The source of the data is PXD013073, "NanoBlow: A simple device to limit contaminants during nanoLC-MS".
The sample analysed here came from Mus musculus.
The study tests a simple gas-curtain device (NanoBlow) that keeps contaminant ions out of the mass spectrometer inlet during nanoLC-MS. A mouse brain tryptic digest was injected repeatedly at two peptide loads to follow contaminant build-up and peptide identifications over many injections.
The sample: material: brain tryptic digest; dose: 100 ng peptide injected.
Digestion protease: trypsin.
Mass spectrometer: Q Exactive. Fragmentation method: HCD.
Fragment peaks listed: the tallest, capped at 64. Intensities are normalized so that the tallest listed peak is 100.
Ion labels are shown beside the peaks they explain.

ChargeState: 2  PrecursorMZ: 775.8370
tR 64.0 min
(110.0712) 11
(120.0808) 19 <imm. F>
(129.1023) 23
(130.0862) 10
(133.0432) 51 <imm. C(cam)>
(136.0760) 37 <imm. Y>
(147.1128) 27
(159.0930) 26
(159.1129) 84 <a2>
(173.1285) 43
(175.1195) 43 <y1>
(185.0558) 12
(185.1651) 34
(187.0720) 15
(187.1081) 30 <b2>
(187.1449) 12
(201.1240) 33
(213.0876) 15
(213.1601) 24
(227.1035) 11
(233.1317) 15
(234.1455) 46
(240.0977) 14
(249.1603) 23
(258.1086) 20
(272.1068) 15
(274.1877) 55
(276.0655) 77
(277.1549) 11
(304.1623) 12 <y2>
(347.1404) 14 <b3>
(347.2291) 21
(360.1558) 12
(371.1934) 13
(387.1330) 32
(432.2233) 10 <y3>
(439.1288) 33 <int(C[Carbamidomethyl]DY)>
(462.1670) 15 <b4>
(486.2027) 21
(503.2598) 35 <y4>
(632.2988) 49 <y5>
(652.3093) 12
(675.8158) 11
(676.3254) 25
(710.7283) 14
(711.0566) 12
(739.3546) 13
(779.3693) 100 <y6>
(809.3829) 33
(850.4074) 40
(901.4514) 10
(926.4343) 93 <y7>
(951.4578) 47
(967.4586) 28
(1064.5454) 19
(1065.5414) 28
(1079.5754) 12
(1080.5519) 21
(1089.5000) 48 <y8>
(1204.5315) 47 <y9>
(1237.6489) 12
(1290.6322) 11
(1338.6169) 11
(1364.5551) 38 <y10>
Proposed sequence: SVC[Carbamidomethyl]DYFFEAQER, 0.99
PTMs: carbamidomethylation on C3
Chemical formula: C68H95N17O23S
Monoisotopic mass: 1549.6507 Da
Protein match: AP-3 complex subunit mu-2 (Ap3m2, Q8R2R9)
Position in protein: 27-38
Organism: Mus musculus
Neutral mass: 1549.659 Da
Order not fixed by the main ion series: S1-V2